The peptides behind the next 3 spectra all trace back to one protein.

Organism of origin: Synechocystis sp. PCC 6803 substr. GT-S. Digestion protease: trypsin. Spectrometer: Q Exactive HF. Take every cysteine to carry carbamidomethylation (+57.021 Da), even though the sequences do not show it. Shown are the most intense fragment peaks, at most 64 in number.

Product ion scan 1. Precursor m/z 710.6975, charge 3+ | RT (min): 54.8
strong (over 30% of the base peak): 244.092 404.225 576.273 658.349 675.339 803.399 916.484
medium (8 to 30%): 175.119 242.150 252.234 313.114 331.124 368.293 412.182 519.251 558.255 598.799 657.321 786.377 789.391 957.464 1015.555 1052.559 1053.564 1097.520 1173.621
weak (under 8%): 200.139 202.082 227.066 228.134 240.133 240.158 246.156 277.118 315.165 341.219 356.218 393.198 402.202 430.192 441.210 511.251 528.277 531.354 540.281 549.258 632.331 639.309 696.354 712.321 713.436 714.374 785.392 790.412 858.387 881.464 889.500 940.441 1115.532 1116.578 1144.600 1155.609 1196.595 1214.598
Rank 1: DQSVQVSNVGTVLQVGDGTAR, probability 0.99
Peak labels: 175.119: y1 | 200.139: internal-VQ-CO | 202.082: internal-SN | 227.066: b2-NH3 | 228.134: internal-VQ | 242.150: internal-LQ | 244.092: b2 | 246.156: y2 | 313.114: b3-H2O | 315.165: internal-QSV | 331.124: b3 | 341.219: internal-VLQ | 393.198: y8-H2O^2 | 402.202: y8^2 | 404.225: y4 | 412.182: b4-H2O | 430.192: b4 | 519.251: y5 | 558.255: b5 | 576.273: y6 | 639.309: b6-H2O | 657.321: b6 | 675.339: y7 | 785.392: y8-H2O | 786.377: y8-NH3 | 803.399: y8 | 858.387: b8 | 916.484: y9 | 940.441: b9-NH3 | 957.464: b9 | 1015.555: y10 | 1097.520: b11-H2O | 1115.532: b11 | 1155.609: y12-H2O | 1173.621: y12 | 1196.595: b12-H2O | 1214.598: b12

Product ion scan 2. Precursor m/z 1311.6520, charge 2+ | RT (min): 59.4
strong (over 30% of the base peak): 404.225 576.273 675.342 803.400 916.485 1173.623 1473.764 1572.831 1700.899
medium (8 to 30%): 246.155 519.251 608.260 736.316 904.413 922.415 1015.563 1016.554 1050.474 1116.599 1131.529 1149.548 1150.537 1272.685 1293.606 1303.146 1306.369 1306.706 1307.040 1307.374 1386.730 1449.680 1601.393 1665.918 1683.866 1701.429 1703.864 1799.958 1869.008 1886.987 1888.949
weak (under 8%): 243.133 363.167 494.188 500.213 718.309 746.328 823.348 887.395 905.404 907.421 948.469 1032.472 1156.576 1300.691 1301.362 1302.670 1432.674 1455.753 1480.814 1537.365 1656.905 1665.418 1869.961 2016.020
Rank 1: IESYDQSVQVSNVGTVLQVGDGTAR, probability 0.99
Peak labels: 243.133: b2 | 246.155: y2 | 404.225: y4 | 494.188: internal-SYDQ | 519.251: y5 | 576.273: y6 | 608.260: b5 | 675.342: y7 | 718.309: b6-H2O | 736.316: b6 | 803.400: y8 | 823.348: b7 | 904.413: b8-H2O | 916.485: y9 | 922.415: b8 | 1015.563: y10 | 1032.472: b9-H2O | 1050.474: b9 | 1116.599: y11 | 1131.529: b10-H2O | 1149.548: b10 | 1173.623: y12 | 1272.685: y13 | 1303.146: precursor-NH3^2 | 1386.730: y14 | 1432.674: b13-NH3 | 1449.680: b13 | 1455.753: y15-H2O | 1473.764: y15 | 1572.831: y16 | 1683.866: y17-NH3 | 1700.899: y17 | 1799.958: y18 | 1869.961: y19-NH3 | 1886.987: y19

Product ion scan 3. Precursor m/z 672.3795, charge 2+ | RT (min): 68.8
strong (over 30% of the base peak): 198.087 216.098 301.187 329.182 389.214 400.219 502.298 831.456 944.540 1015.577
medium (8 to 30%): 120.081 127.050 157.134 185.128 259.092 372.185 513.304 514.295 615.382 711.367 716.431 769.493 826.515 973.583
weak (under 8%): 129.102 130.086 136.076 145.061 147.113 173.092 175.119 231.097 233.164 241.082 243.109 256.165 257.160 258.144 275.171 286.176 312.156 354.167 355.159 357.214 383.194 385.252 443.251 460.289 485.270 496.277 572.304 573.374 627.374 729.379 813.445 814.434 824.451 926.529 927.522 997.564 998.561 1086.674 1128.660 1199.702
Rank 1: (+43.01)-TAIAIDTIINQK, probability 0.90
Peak labels: 129.102: y1-H2O | 130.086: y1-NH3 | 145.061: b1 | 147.113: y1 | 157.134: internal-AI-CO | 185.128: internal-AI | 198.087: b2-H2O | 216.098: b2 | 243.109: internal-NQ | 256.165: internal-AIA | 257.160: y2-H2O | 258.144: y2-NH3 | 275.171: y2 | 301.187: a3 | 329.182: b3 | 372.185: y3-NH3 | 389.214: y3 | 400.219: b4 | 443.251: internal-IDTI | 485.270: y4-NH3 | 502.298: y4 | 513.304: b5 | 615.382: y5 | 711.367: b7-H2O | 716.431: y6 | 729.379: b7 | 813.445: y7-H2O | 814.434: y7-NH3 | 824.451: b8-H2O | 831.456: y7 | 926.529: y8-H2O | 927.522: y8-NH3 | 944.540: y8 | 997.564: y9-H2O | 1015.577: y9 | 1128.660: y10 | 1199.702: y11

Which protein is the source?
ATP synthase subunit alpha (atpA, P27179).

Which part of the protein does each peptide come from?
IESYDQSVQVSNVGTVLQVGDGTAR (17-41), DQSVQVSNVGTVLQVGDGTAR (21-41), TAIAIDTIINQK (177-188).

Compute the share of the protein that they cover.
37 of 503 residues covered (7%).